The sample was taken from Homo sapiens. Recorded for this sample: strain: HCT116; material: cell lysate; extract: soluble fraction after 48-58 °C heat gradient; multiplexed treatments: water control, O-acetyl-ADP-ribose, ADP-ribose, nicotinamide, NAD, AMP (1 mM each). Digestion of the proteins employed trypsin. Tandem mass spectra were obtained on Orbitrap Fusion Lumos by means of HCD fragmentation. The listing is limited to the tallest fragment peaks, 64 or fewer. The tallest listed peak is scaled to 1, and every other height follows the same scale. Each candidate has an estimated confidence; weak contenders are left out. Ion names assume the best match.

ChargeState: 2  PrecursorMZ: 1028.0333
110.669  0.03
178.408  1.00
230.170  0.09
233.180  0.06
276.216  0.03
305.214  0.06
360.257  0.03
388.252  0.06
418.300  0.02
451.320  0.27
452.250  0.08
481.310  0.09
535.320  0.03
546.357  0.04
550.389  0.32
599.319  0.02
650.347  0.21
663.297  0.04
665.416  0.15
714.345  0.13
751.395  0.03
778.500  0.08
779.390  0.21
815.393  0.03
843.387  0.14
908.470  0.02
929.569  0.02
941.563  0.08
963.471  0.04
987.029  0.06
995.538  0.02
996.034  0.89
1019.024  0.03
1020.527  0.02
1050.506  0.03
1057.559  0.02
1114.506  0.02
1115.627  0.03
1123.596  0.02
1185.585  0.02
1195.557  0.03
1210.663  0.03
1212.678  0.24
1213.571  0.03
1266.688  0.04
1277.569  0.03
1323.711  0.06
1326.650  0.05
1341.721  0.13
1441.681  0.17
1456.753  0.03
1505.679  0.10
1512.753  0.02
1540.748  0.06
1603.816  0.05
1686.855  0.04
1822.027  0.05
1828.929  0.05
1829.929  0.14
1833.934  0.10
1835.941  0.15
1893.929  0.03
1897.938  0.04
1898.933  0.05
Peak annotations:
* 996.034 = precursor-CH4SO++
* 550.389 = y2+
* 451.320 = y1+
* 1212.678 = y8+
* 650.347 = b3-CH4SO+
* 779.390 = b4-CH4SO+
* 1441.681 = b10-CH4SO+
* 665.416 = y3+
* 843.387 = b4+
* 1341.721 = y9+
* 714.345 = b3+
* 1505.679 = b10+
* 452.250 = b1+
* 778.500 = y4+
* 941.563 = y5+
* 1540.748 = b11-CH4SO+
* 305.214 = tag ion
* 1323.711 = y9-H2O+
* 1603.816 = y11+
* 1326.650 = b9-CH4SO+
* 663.297 = int(PSSYLD)
* 963.471 = b6-CH4SO+
* 1277.569 = b8+
* 1019.024 = precursor-H2O++
* 1456.753 = y10+
* 815.393 = a4+
* 1050.506 = b7-CH4SO+
* 535.320 = b2-CH4SO+
* 1213.571 = b8-CH4SO+
* 1115.627 = y7+
* 599.319 = b2+
* 1114.506 = b7+
Top candidate: [+304.2071]-M[+15.9949]FDEPSSYLDVK[+304.2071] - almost certain
Mods: a TMTpro tag on the N-terminus, oxidation on M1 and a TMTpro tag on K12
Monoisotopic mass: 2054.0527 Da
Matched intensity: 61%
Backbone bonds with an ion: 10 of 11
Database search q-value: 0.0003
Protein match: ATP-binding cassette sub-family E member 1 (ABCE1, P61221)
Location: 239-250
Measured neutral mass: 2054.052 Da
Stretches of unproven order: none